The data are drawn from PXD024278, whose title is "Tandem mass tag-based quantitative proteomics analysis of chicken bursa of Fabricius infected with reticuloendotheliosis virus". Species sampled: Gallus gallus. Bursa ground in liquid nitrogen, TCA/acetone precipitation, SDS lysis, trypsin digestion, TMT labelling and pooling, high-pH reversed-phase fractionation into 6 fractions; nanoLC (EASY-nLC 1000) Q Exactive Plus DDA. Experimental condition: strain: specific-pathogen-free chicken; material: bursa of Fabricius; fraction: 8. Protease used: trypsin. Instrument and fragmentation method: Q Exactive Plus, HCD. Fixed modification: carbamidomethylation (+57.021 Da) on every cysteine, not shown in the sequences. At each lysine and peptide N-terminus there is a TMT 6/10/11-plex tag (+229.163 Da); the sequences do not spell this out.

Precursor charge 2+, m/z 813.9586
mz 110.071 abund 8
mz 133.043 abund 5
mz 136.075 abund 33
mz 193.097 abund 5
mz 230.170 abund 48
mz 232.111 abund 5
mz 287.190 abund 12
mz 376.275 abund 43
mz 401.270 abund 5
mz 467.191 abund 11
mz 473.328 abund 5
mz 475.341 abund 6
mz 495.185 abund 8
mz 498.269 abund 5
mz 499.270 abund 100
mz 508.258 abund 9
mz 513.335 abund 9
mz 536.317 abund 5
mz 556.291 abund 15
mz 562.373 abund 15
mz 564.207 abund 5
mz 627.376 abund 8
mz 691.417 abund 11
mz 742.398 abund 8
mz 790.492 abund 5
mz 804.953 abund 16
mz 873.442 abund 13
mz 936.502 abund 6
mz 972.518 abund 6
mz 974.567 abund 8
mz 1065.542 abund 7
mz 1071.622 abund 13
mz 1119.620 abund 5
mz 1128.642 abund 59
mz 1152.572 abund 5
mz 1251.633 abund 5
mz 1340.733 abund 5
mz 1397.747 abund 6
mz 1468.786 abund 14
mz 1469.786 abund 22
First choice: GPDGPPSVESVK [very strong, 99%]
Molecular formula: C66[13C]8H121N15[15N]2O23; Monoisotopic mass: 1625.9030 Da; Error: -0.2 ppm; Share of listed intensity explained: 67%; Bond coverage: 9 of 11; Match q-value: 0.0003; From protein: Protein phosphatase 1A (PPM1A, A0A8V0YY86); Protein's organism: Gallus gallus; Measured neutral mass: 1625.903 Da; Residues the ladder does not order: P2-D3, P6-S7
Fragment matches:
376.275  y1
475.341  y2
562.373  y3
691.417  y4
790.492  y5
974.567  y7
1071.622  y8
536.317  y8^2+
1128.642  y9
1340.733  y11
287.190  b1
499.270  b3
556.291  b4
936.502  b8
1065.542  b9
1152.572  b10
1251.633  b11
804.953  precursor-H2O^2+
230.170  whole tag